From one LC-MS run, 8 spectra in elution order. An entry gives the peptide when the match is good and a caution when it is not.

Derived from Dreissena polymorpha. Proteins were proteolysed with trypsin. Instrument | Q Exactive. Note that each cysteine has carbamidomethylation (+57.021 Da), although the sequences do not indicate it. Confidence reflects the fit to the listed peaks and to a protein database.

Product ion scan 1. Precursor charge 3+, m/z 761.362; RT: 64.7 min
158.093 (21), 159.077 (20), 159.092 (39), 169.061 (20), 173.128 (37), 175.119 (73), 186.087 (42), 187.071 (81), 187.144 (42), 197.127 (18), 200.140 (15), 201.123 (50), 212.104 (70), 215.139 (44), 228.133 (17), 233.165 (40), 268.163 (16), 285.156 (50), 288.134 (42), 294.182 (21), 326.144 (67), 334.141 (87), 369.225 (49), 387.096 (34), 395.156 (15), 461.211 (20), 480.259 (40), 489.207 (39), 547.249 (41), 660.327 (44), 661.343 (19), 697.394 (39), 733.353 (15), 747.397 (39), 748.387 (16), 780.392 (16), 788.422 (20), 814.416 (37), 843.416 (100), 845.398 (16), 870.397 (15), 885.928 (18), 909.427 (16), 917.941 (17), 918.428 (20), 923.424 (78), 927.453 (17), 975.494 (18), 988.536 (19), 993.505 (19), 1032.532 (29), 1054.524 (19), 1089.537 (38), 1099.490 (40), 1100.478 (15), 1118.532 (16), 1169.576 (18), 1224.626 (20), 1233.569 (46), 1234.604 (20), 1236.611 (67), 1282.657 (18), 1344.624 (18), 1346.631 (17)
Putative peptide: EGFIPNNYIDM[+15.9949]KPHEWFK picked at isotope +1, weak; else EGFIPNN[+0.9840]YIDM[+15.9949]KPHEWFK, very weak; else EGFIPN[+0.9840]NYIDM[+15.9949]KPHEWFK, very weak
Deamidation and a 13C precursor both add about 1 Da.
Protein: Growth factor receptor-bound protein 2 (DPMN_030915, A0A9D4RHJ1); Measured neutral mass: 2281.064 Da (M+1 peak)
Peaks accounted for, taking the likeliest candidate:
158.093 21 n/a
159.077 20 a2
159.092 39 immonium W
169.061 20 b2-18
173.128 37 n/a
175.119 73 n/a
186.087 42 n/a
187.071 81 b2
187.144 42 n/a
197.127 18 n/a
200.140 15 n/a
201.123 50 n/a
212.104 70 n/a
215.139 44 n/a
228.133 17 n/a
233.165 40 n/a
268.163 16 n/a
285.156 50 n/a
288.134 42 n/a
294.182 21 y2
326.144 67 internal PNN
334.141 87 b3
369.225 49 n/a
387.096 34 n/a
395.156 15 n/a
461.211 20 n/a
480.259 40 y3
489.207 39 internal PNNY
547.249 41 n/a
660.327 44 n/a
661.343 19 n/a
697.394 39 n/a
733.353 15 n/a
747.397 39 n/a
748.387 16 n/a
780.392 16 n/a
788.422 20 n/a
814.416 37 n/a
843.416 100 y6
845.398 16 n/a
870.397 15 n/a
885.928 18 y14-64^2
909.427 16 y14-17^2
917.941 17 y14^2
918.428 20 n/a
923.424 78 n/a
927.453 17 n/a
975.494 18 n/a
988.536 19 n/a
993.505 19 n/a
1032.532 29 n/a
1054.524 19 n/a
1089.537 38 n/a
1099.490 40 n/a
1100.478 15 n/a
1118.532 16 y8
1169.576 18 y9-64
1224.626 20 n/a
1233.569 46 y9
1234.604 20 n/a
1236.611 67 n/a
1282.657 18 y10-64
1344.624 18 n/a
1346.631 17 n/a

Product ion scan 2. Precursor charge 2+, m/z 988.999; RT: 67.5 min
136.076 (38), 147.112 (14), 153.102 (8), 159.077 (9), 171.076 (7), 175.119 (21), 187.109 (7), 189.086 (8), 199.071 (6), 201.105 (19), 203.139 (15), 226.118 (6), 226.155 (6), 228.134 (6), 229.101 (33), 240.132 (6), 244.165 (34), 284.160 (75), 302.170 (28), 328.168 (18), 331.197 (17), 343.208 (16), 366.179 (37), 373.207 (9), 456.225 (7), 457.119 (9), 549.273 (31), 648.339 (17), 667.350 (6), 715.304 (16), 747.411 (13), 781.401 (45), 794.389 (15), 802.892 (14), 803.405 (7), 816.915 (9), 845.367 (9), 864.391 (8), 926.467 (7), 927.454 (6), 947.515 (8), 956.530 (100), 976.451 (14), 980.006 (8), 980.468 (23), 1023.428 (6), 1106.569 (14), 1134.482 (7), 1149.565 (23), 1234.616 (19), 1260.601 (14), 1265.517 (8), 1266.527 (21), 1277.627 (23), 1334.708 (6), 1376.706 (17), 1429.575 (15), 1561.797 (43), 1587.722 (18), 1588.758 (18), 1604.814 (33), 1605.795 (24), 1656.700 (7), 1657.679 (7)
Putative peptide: STIAPMVQCAK[+43.0058]VVSMSPK, strong
PTMs: carbamylation on K11; Formula: C83H145N23O26S3; Bonds covered: 12 of 17; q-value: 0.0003; Protein: Vinculin (DPMN_012852, A0A9D4N7T8); Measured neutral mass: 1975.983 Da
Peaks accounted for:
136.076 38 n/a
147.112 14 y1
153.102 8 n/a
159.077 9 n/a
171.076 7 b2-18
175.119 21 n/a
187.109 7 n/a
189.086 8 b2
199.071 6 n/a
201.105 19 n/a
203.139 15 n/a
226.118 6 n/a
226.155 6 y2-18
228.134 6 n/a
229.101 33 n/a
240.132 6 n/a
244.165 34 y2
284.160 75 b3-18
302.170 28 b3
328.168 18 internal PMV
331.197 17 y3
343.208 16 n/a
366.179 37 n/a
373.207 9 b4
456.225 7 internal PMVQ
457.119 9 n/a
549.273 31 y5
648.339 17 y6
667.350 6 n/a
715.304 16 n/a
747.411 13 y7
781.401 45 n/a
794.389 15 y14-17^2
802.892 14 y14^2
803.405 7 n/a
816.915 9 n/a
845.367 9 n/a
864.391 8 n/a
926.467 7 n/a
927.454 6 n/a
947.515 8 n/a
956.530 100 n/a
976.451 14 n/a
980.006 8 prec-18^2
980.468 23 n/a
1023.428 6 n/a
1106.569 14 n/a
1134.482 7 n/a
1149.565 23 y10
1234.616 19 n/a
1260.601 14 y11-17
1265.517 8 n/a
1266.527 21 n/a
1277.627 23 y11
1334.708 6 n/a
1376.706 17 y12
1429.575 15 n/a
1561.797 43 n/a
1587.722 18 n/a
1588.758 18 n/a
1604.814 33 y14
1605.795 24 n/a
1656.700 7 n/a
1657.679 7 n/a

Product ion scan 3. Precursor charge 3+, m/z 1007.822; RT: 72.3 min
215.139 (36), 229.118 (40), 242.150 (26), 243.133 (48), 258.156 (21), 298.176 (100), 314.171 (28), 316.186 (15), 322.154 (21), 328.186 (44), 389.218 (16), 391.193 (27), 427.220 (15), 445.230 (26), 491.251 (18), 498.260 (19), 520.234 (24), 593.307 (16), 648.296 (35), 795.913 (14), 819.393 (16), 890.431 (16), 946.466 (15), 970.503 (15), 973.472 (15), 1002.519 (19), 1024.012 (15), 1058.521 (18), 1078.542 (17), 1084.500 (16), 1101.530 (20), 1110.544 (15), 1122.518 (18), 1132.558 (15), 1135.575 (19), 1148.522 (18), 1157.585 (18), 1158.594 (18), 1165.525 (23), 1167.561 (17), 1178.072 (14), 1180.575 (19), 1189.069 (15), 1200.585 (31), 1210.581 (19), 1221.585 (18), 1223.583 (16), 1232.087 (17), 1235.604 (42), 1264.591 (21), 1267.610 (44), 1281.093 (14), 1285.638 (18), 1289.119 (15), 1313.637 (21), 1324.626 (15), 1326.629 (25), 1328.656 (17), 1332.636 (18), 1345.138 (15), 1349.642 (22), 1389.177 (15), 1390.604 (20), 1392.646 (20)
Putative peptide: TTLEAENTDLANDLKQVQM[+15.9949]AK[+43.0058]QESER, weak
Measured neutral mass: 3020.444 Da
Peaks accounted for:
215.139 36 n/a
229.118 40 n/a
242.150 26 n/a
243.133 48 n/a
258.156 21 n/a
298.176 100 b3-18
314.171 28 internal LEA
316.186 15 b3
322.154 21 n/a
328.186 44 n/a
389.218 16 n/a
391.193 27 y3
427.220 15 b4-18
445.230 26 b4
491.251 18 n/a
498.260 19 n/a
520.234 24 y4
593.307 16 n/a
648.296 35 y5
795.913 14 n/a
819.393 16 y6
890.431 16 y7
946.466 15 n/a
970.503 15 n/a
973.472 15 y8-64
1002.519 19 n/a
1024.012 15 y17^2
1058.521 18 n/a
1078.542 17 n/a
1084.500 16 n/a
1101.530 20 y9-64
1110.544 15 n/a
1122.518 18 n/a
1132.558 15 n/a
1135.575 19 n/a
1148.522 18 n/a
1157.585 18 n/a
1158.594 18 n/a
1165.525 23 y9
1167.561 17 n/a
1178.072 14 n/a
1180.575 19 n/a
1189.069 15 y20^2
1200.585 31 n/a
1210.581 19 n/a
1221.585 18 n/a
1223.583 16 n/a
1232.087 17 n/a
1235.604 42 n/a
1264.591 21 y10
1267.610 44 n/a
1281.093 14 n/a
1285.638 18 n/a
1289.119 15 y22^2
1313.637 21 n/a
1324.626 15 n/a
1326.629 25 n/a
1328.656 17 y11-64
1332.636 18 n/a
1345.138 15 n/a
1349.642 22 n/a
1389.177 15 n/a
1390.604 20 n/a
1392.646 20 y11

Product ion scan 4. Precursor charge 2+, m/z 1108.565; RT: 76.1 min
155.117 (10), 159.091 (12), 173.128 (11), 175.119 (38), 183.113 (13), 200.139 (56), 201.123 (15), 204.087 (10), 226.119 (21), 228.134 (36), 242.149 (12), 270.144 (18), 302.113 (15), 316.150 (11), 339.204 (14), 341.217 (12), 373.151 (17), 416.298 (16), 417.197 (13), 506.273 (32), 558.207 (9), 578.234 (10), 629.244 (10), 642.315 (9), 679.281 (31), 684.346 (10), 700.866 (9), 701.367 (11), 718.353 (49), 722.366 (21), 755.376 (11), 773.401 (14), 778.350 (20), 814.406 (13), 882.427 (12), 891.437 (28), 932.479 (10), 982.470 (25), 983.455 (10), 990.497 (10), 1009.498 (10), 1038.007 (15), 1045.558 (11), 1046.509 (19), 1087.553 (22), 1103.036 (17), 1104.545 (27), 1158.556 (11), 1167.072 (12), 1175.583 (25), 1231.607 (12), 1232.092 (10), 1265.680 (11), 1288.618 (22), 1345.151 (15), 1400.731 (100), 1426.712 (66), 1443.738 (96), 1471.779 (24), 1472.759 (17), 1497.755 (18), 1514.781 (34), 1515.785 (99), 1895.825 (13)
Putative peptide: VTSIDWAPK[+43.0058]ANVLVTCGADR, strong
PTMs: carbamylation on K9; Formula: C95H154N28O31S; Bonds covered: 11 of 19; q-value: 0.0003; Protein: Actin-related protein 2/3 complex subunit (DPMN_024500, A0A9D4RBN6); Measured neutral mass: 2215.115 Da
Peaks accounted for:
155.117 10 n/a
159.091 12 immonium W
173.128 11 a2
175.119 38 y1
183.113 13 b2-18
200.139 56 n/a
201.123 15 b2
204.087 10 n/a
226.119 21 n/a
228.134 36 n/a
242.149 12 n/a
270.144 18 b3-18
302.113 15 n/a
316.150 11 internal SID
339.204 14 n/a
341.217 12 n/a
373.151 17 internal DWA
416.298 16 n/a
417.197 13 internal TSID
506.273 32 n/a
558.207 9 n/a
578.234 10 y5
629.244 10 n/a
642.315 9 n/a
679.281 31 y6
684.346 10 n/a
700.866 9 n/a
701.367 11 n/a
718.353 49 n/a
722.366 21 y13^2
755.376 11 b7-18
773.401 14 n/a
778.350 20 y7
814.406 13 n/a
882.427 12 n/a
891.437 28 y8
932.479 10 n/a
982.470 25 n/a
983.455 10 n/a
990.497 10 y9
1009.498 10 n/a
1038.007 15 n/a
1045.558 11 n/a
1046.509 19 n/a
1087.553 22 n/a
1103.036 17 n/a
1104.545 27 y10
1158.556 11 y11-17
1167.072 12 n/a
1175.583 25 y11
1231.607 12 n/a
1232.092 10 n/a
1265.680 11 n/a
1288.618 22 n/a
1345.151 15 n/a
1400.731 100 n/a
1426.712 66 y13-17
1443.738 96 y13
1471.779 24 n/a
1472.759 17 n/a
1497.755 18 y14-17
1514.781 34 y14
1515.785 99 n/a
1895.825 13 n/a

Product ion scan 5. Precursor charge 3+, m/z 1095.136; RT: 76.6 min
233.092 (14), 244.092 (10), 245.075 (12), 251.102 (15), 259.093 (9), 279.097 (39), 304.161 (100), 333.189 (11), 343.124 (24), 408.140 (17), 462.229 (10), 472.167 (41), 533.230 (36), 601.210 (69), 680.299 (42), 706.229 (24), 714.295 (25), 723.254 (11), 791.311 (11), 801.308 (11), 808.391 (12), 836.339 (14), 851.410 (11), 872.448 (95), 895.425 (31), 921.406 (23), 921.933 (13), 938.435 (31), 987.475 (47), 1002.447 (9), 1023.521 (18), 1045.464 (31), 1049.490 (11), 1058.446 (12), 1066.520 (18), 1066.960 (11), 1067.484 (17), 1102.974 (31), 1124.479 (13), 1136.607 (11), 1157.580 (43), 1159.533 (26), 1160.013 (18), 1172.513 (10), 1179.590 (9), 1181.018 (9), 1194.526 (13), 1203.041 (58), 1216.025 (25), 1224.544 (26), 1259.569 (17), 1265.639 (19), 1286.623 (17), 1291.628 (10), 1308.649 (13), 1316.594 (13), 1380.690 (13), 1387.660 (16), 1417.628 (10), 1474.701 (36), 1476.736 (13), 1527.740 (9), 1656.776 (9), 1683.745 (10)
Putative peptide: unknown
Measured neutral mass: 3282.386 Da

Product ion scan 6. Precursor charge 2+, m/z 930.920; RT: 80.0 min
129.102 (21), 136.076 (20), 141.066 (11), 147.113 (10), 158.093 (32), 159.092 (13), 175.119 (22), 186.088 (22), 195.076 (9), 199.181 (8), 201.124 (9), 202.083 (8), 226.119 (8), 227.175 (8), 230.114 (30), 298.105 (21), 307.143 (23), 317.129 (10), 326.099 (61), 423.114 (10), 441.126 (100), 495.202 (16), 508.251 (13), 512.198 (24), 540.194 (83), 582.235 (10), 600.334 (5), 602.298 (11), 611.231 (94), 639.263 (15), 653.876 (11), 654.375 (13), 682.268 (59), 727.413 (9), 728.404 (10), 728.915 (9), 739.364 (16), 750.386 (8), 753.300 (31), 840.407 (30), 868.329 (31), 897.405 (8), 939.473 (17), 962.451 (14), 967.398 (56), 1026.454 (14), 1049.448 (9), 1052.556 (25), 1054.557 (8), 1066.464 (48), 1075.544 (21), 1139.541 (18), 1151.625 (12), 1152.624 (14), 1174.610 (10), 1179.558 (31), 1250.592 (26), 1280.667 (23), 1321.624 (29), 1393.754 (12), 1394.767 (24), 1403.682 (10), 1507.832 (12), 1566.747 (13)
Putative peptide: TQYN[+0.9840]DVLEM[+15.9949]LEGFER, moderate
Measured neutral mass: 1859.825 Da
Peaks accounted for:
129.102 21 n/a
136.076 20 immonium Y
141.066 11 n/a
147.113 10 n/a
158.093 32 y1-17
159.092 13 n/a
175.119 22 y1
186.088 22 n/a
195.076 9 n/a
199.181 8 n/a
201.124 9 n/a
202.083 8 n/a
226.119 8 n/a
227.175 8 n/a
230.114 30 b2
298.105 21 n/a
307.143 23 n/a
317.129 10 n/a
326.099 61 n/a
423.114 10 n/a
441.126 100 n/a
495.202 16 n/a
508.251 13 y4
512.198 24 n/a
540.194 83 n/a
582.235 10 n/a
600.334 5 n/a
602.298 11 n/a
611.231 94 n/a
639.263 15 n/a
653.876 11 n/a
654.375 13 n/a
682.268 59 n/a
727.413 9 n/a
728.404 10 n/a
728.915 9 n/a
739.364 16 n/a
750.386 8 y6
753.300 31 n/a
840.407 30 n/a
868.329 31 n/a
897.405 8 y7
939.473 17 n/a
962.451 14 n/a
967.398 56 n/a
1026.454 14 y8
1049.448 9 n/a
1052.556 25 n/a
1054.557 8 n/a
1066.464 48 n/a
1075.544 21 y9-64
1139.541 18 y9
1151.625 12 n/a
1152.624 14 n/a
1174.610 10 y10-64
1179.558 31 n/a
1250.592 26 n/a
1280.667 23 n/a
1321.624 29 n/a
1393.754 12 n/a
1394.767 24 n/a
1403.682 10 n/a
1507.832 12 n/a
1566.747 13 n/a

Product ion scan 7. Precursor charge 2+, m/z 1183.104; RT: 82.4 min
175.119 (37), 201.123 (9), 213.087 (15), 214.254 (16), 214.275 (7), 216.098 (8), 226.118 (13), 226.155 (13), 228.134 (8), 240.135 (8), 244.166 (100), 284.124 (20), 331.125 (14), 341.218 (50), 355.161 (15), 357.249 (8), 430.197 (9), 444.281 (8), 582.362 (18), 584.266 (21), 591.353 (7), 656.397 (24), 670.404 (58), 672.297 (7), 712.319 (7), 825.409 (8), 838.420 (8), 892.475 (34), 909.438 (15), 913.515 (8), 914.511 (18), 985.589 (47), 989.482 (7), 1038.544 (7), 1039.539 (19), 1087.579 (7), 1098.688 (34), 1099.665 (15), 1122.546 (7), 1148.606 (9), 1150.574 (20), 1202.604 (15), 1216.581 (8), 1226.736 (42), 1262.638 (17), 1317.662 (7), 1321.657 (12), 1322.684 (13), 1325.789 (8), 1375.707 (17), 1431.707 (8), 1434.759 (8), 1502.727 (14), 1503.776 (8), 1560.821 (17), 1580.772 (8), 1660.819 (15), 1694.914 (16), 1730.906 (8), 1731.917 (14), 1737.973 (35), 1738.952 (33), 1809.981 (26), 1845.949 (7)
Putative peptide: GSINM[+15.9949]DGLGKINWEELFSLPK picked at isotope +1, strong
PTMs: oxidation on M5; Formula: C106H166N26O33S; Bonds covered: 9 of 20; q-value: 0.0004; Protein: phosphoenolpyruvate carboxykinase (GTP) (DPMN_174514, A0A9D4E6I1); Measured neutral mass: 2364.193 Da (M+1 peak)
Peaks accounted for:
175.119 37 n/a
201.123 9 n/a
213.087 15 n/a
214.254 16 n/a
214.275 7 n/a
216.098 8 n/a
226.118 13 n/a
226.155 13 y2-18
228.134 8 internal GLG
240.135 8 b3-18
244.166 100 y2
284.124 20 n/a
331.125 14 n/a
341.218 50 n/a
355.161 15 b4-17
357.249 8 y3
430.197 9 n/a
444.281 8 y4
582.362 18 n/a
584.266 21 n/a
591.353 7 y5
656.397 24 n/a
670.404 58 n/a
672.297 7 n/a
712.319 7 n/a
825.409 8 n/a
838.420 8 n/a
892.475 34 n/a
909.438 15 n/a
913.515 8 n/a
914.511 18 n/a
985.589 47 n/a
989.482 7 b10
1038.544 7 n/a
1039.539 19 n/a
1087.579 7 n/a
1098.688 34 n/a
1099.665 15 n/a
1122.546 7 n/a
1148.606 9 y9
1150.574 20 n/a
1202.604 15 n/a
1216.581 8 b12
1226.736 42 n/a
1262.638 17 y10
1317.662 7 n/a
1321.657 12 n/a
1322.684 13 n/a
1325.789 8 n/a
1375.707 17 y11
1431.707 8 n/a
1434.759 8 n/a
1502.727 14 n/a
1503.776 8 n/a
1560.821 17 y13
1580.772 8 n/a
1660.819 15 n/a
1694.914 16 n/a
1730.906 8 n/a
1731.917 14 n/a
1737.973 35 n/a
1738.952 33 n/a
1809.981 26 n/a
1845.949 7 y16

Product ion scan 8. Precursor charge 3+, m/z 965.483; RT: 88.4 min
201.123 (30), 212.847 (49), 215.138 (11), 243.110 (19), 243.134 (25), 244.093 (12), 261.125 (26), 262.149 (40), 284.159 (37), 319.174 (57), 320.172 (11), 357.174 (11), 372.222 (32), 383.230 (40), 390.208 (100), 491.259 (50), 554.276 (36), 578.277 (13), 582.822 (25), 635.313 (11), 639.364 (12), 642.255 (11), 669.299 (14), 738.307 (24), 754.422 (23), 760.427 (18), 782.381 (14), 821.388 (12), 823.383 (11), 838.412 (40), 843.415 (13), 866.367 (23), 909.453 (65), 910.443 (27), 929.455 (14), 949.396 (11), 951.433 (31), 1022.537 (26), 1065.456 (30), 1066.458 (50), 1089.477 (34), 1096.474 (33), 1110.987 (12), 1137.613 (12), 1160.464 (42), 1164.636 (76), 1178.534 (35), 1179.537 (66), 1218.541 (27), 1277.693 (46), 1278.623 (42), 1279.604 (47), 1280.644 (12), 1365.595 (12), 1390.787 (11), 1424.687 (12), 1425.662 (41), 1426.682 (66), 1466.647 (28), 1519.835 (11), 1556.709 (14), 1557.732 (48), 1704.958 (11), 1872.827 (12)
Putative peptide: VNDGIVRPALEILENVFM[+15.9949]QCTDQSK picked at isotope +2, strong
PTMs: oxidation on M18; Formula: C123H202N34O42S2; Bonds covered: 8 of 24; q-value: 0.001; Protein: ELMO domain-containing protein (DPMN_175949, A0A9D4E635); Measured neutral mass: 2893.427 Da (M+2 peak)
Peaks accounted for:
201.123 30 n/a
212.847 49 n/a
215.138 11 n/a
243.110 19 n/a
243.134 25 n/a
244.093 12 n/a
261.125 26 n/a
262.149 40 n/a
284.159 37 n/a
319.174 57 n/a
320.172 11 n/a
357.174 11 n/a
372.222 32 n/a
383.230 40 n/a
390.208 100 n/a
491.259 50 n/a
554.276 36 n/a
578.277 13 y5
582.822 25 b11^2
635.313 11 n/a
639.364 12 b12^2
642.255 11 n/a
669.299 14 n/a
738.307 24 y6
754.422 23 b7
760.427 18 b14^2
782.381 14 n/a
821.388 12 n/a
823.383 11 n/a
838.412 40 n/a
843.415 13 n/a
866.367 23 y7
909.453 65 n/a
910.443 27 n/a
929.455 14 n/a
949.396 11 n/a
951.433 31 n/a
1022.537 26 n/a
1065.456 30 n/a
1066.458 50 n/a
1089.477 34 n/a
1096.474 33 y9-64
1110.987 12 n/a
1137.613 12 n/a
1160.464 42 y9
1164.636 76 b11
1178.534 35 n/a
1179.537 66 n/a
1218.541 27 n/a
1277.693 46 n/a
1278.623 42 n/a
1279.604 47 n/a
1280.644 12 n/a
1365.595 12 n/a
1390.787 11 n/a
1424.687 12 n/a
1425.662 41 n/a
1426.682 66 n/a
1466.647 28 n/a
1519.835 11 b14
1556.709 14 n/a
1557.732 48 n/a
1704.958 11 n/a
1872.827 12 n/a